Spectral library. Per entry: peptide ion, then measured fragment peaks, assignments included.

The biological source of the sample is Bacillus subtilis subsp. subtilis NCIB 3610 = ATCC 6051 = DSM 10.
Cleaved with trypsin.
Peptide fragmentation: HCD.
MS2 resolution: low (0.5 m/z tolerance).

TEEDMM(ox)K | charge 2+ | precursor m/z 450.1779
203.15 999 a2+
204.05 178
213.07 212 b2-H2O+
230.10 125
231.11 598 b2+
241.03 188
242.23 163
245.02 149
246.07 194
258.18 119
264.18 133
276.16 159 y2-H2O+
288.12 135
294.11 233 y2+
329.65 318
338.09 658
339.13 748
340.08 473
341.10 216
347.16 148
348.09 452
356.10 183
356.98 130
358.10 202
361.12 149
367.94 134
376.23 240
379.29 220
390.10 170
405.95 217
414.10 139
414.93 213
425.22 290 y3+
428.43 155
432.21 382
433.14 361
441.32 260 precursor-H2O++
453.12 182
454.11 222
455.16 234
456.10 176
476.23 166
527.17 467
540.09 241 y4+
583.23 188
584.31 317
585.19 272
587.15 126
605.21 597
633.18 227
651.34 303
658.26 405
659.29 118
669.22 839 y5+
670.26 207 y5+ isotope
695.18 195
696.13 307
712.00 358
713.44 557
734.26 141
762.18 179
780.09 121
798.20 244 y6+
828.22 304
ID confidence: good
Next best: TEEDM(ox)MK [speculative]

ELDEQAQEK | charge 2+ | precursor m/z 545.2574
215.20 786 a2+
216.05 94
217.14 123
225.18 356 b2-H2O+
226.09 47
229.19 41
240.19 147
243.21 134 b2+
244.18 42
245.17 442
248.21 86
258.20 285 y2-H2O+
276.20 302 y2+
294.15 42
311.16 76
312.16 59
328.18 53
329.31 76
340.19 363 b3-H2O+
341.23 43
347.26 81
355.15 102
358.01 117
368.25 69
373.22 142
376.85 72
386.20 158 y3-H2O+
387.19 221 y3-NH3+
397.94 74
404.24 228 y3+
406.68 261
415.61 143
424.35 65 y7++
440.23 59
441.20 47
444.15 81
451.14 53
457.15 67 y4-H2O+
458.15 60
468.22 45
469.16 123 b4-H2O+
475.24 777 y4+
476.30 117 y4+ isotope
486.22 67
527.49 57
579.19 54
585.24 98 y5-H2O+
586.20 305
587.20 68
597.16 64 b5-H2O+
603.30 496 y5+
604.45 85 y5+ isotope
668.12 87
697.24 77
701.21 42
714.27 143
715.35 88
732.34 363 y6+
733.45 83 y6+ isotope
829.22 62
830.21 93
847.30 999 y7+
848.36 307 y7+ isotope
960.41 45 y8+
ID confidence: firm

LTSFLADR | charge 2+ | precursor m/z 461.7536
204.14 27
207.13 112
215.14 194 b2+
233.20 35
235.20 95
237.26 25
246.20 73
260.20 105
266.04 35
273.18 38
274.13 42 a3+
280.12 93
284.15 84 b3-H2O+
290.14 45 y2+
292.23 26
294.15 35
300.18 36
311.36 33
318.13 29
330.16 44
332.26 30
344.19 59
345.87 62
348.21 48
349.17 29
361.15 224 y3+
362.07 36 y3+ isotope
374.26 35
387.44 129
391.15 57
416.28 30
419.19 36
429.18 28
431.28 31 b4-H2O+
444.11 46
446.27 32
452.90 32
457.13 27
473.19 103
474.24 364 y4+
475.29 48 y4+ isotope
517.11 30
522.23 26
574.23 136
575.16 35
584.26 94
601.25 31
621.23 253 y5+
622.26 61 y5+ isotope
650.29 69
662.22 34
664.18 45
687.28 29
690.26 36
697.33 92
707.70 34
708.31 999 y6+
709.30 256 y6+ isotope
773.28 35
791.32 49
809.32 342 y7+
810.36 104 y7+ isotope
819.29 71
820.27 25
ID confidence: firm

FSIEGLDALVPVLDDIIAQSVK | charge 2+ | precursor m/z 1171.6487
300.53 567
330.38 562
333.40 270 y3+
369.30 550
397.25 290
399.36 226
415.28 354
425.34 376
461.34 353 y4+
468.30 379
470.31 269
477.31 227 b4+
482.37 568
486.28 279
500.37 218
516.29 381 b5-H2O+
528.36 300
532.41 999 y5+
533.42 303 y5+ isotope
534.36 227
540.29 498
541.35 204
555.29 228
581.31 338
597.24 389
599.29 417
615.28 226
629.21 341
645.39 497 y6+
646.47 206 y6+ isotope
653.32 533
654.53 278
668.31 792
669.37 361
686.29 218
698.28 355
702.55 241
716.39 205
746.63 243
758.44 335 y7+
762.34 251 b7+
766.35 387
767.44 317
781.34 378
782.36 203
799.39 210
815.37 486 b8-H2O+
816.44 363
833.41 511 b8+
834.68 332
837.35 256
838.60 236
873.49 289 y8+
928.48 339 b9-H2O+
929.50 249 b9-H2O+ isotope
946.45 312 b9+
947.65 399
965.56 243
988.52 207 y9+
989.77 209
1028.73 206
1101.65 273 y10+
1102.84 282
1134.63 211
ID confidence: firm